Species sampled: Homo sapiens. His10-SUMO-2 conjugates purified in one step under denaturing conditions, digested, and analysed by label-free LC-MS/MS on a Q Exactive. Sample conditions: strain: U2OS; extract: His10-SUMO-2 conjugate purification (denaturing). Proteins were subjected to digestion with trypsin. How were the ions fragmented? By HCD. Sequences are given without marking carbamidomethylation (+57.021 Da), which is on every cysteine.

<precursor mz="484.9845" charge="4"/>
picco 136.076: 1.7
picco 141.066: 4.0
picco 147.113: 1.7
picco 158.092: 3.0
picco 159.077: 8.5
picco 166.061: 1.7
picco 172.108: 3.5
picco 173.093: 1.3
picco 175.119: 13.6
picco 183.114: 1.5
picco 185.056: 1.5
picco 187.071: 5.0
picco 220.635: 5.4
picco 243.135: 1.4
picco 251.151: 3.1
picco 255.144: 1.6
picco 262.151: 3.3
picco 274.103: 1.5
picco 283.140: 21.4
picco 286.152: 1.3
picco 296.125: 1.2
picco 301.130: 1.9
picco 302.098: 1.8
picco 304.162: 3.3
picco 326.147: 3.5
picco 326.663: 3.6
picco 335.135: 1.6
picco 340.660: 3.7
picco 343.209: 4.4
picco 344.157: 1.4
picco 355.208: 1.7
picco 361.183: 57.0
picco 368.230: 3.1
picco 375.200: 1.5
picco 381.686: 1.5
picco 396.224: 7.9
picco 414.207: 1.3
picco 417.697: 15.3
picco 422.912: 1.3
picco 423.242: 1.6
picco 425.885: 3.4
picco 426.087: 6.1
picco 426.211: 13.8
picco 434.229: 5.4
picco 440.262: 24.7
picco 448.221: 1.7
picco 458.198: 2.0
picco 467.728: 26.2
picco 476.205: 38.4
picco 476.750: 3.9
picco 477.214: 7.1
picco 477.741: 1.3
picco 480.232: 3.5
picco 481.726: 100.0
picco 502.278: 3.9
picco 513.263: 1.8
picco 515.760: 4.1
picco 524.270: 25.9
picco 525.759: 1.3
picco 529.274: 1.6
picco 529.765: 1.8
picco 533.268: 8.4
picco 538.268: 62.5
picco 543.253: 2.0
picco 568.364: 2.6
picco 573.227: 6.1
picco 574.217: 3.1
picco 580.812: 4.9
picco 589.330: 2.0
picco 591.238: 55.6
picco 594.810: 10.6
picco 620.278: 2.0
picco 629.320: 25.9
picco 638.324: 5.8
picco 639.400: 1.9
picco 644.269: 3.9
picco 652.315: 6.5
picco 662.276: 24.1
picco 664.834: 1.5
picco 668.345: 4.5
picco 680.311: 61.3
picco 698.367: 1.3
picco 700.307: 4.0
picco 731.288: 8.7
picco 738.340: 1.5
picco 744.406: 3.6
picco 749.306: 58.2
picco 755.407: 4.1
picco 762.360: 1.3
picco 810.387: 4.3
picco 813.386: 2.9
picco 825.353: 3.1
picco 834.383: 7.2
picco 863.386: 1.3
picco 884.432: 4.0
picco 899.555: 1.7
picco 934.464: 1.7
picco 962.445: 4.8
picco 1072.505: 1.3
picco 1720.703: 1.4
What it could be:
  AEGREHPGQLLSADDGER (near certain, 99%)
Modifications: none
Theoretical neutral mass: 1935.9035 Da
Backbone bonds with an ion: 13 of 17
Source protein: Protein naked cuticle homolog 2 (NKD2, Q969F2)
Observed mass: 1935.909 Da
Order taken from the database: A1-R4, P7-G8
What each peak is:
141.066: SA-H2O internal
158.092: y1-NH3
159.077: SA internal
173.093: a2
175.119: y1
187.071: EG internal
274.103: SAD internal
283.140: PGQ internal
286.152: y2-H2O
296.125: y5++
302.098: ADD internal
304.162: y2
340.660: b6++
344.157: y3-NH3
361.183: y3
396.224: PGQL internal
414.207: b4
417.697: b8++
425.885: b12+++
458.198: y4-H2O
476.205: y4
480.232: GREH internal
481.726: b9++
538.268: b10++
543.253: b5
573.227: y5-H2O
574.217: y5-NH3
591.238: y5
594.810: b11++
629.320: b12-H2O++
638.324: b12++
644.269: y6-H2O
652.315: a6
662.276: y6
664.834: b13-H2O++
680.311: b6
731.288: y7-H2O
749.306: y7
762.360: y14++
834.383: b8
962.445: b9